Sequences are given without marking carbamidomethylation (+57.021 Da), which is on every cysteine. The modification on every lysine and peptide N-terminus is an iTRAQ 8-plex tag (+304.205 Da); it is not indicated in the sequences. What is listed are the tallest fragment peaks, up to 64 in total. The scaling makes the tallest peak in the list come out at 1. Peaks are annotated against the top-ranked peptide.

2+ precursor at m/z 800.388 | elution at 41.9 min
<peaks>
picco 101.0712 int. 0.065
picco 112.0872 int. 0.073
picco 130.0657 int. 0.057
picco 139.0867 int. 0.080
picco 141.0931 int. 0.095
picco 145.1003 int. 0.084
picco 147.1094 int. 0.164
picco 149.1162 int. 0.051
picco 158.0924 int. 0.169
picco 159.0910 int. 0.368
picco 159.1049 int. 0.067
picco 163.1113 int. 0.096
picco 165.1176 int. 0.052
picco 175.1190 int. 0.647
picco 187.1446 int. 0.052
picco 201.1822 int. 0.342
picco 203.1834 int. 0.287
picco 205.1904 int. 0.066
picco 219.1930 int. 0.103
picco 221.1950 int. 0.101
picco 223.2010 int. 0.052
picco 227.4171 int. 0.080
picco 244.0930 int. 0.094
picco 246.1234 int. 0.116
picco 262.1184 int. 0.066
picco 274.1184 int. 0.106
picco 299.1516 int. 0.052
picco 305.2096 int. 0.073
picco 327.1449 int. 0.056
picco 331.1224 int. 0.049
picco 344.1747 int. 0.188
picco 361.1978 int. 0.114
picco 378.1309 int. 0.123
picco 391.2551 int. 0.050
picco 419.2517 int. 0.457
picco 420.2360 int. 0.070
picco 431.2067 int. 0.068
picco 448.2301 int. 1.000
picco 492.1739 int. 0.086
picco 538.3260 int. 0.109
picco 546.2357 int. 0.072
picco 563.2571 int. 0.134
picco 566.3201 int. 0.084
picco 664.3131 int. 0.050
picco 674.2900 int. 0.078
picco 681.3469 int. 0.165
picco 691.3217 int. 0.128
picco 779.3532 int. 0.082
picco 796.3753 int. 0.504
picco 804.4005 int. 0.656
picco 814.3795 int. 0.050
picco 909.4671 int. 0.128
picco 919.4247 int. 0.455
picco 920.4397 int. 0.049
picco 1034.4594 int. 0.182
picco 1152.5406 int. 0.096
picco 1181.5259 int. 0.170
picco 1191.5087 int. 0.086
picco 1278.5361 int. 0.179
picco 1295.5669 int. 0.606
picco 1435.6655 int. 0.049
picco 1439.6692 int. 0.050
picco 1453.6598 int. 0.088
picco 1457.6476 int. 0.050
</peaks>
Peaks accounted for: y1 +R 175.1190, y2 +W 361.1978, y3 +S 448.2301, y4 +D 563.2571, y5 +Q 691.3217, y6 +I 804.4005, y7 +D 919.4247, y8 +D 1034.4594, y9 +F 1181.5259, b1 +N 419.2517, b2 +F 566.3201, b3 +D 681.3469, b4 +D 796.3753, b5 +I 909.4671, b7 +QD 1152.5406, y1-17 158.0924, y2-17 344.1747, y3-17 431.2067, y4-17 546.2357, y5-17 674.2900, b3-17 664.3131, b4-17 779.3532, a1 391.2551, a2 538.3260, QD internal 244.0930, SW-28 internal 246.1234, SW internal 274.1184, QDS internal 331.1224, FDD internal 378.1309, Q immonium 101.0712, R-17 immonium 112.0872, W immonium 159.0910
Suggested sequence: NFDDIQDSWR
Match probability: 99%
Share of listed intensity explained: 66% | Backbone bonds with an ion: 9 of 9 | Precursor neutral mass: 1598.761 Da | Residues whose order the peaks leave open: none

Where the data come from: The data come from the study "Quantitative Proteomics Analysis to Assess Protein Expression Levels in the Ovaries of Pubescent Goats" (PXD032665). Sample: Capra hircus. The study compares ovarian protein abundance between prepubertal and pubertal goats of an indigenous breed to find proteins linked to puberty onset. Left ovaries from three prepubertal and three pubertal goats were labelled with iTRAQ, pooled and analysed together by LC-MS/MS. Recorded for this sample: strain: Anhui white goat; material: ovary; itraq mix: prepubertal and pubertal ovaries. Protein cleavage by trypsin. The spectra were recorded on Q Exactive HF.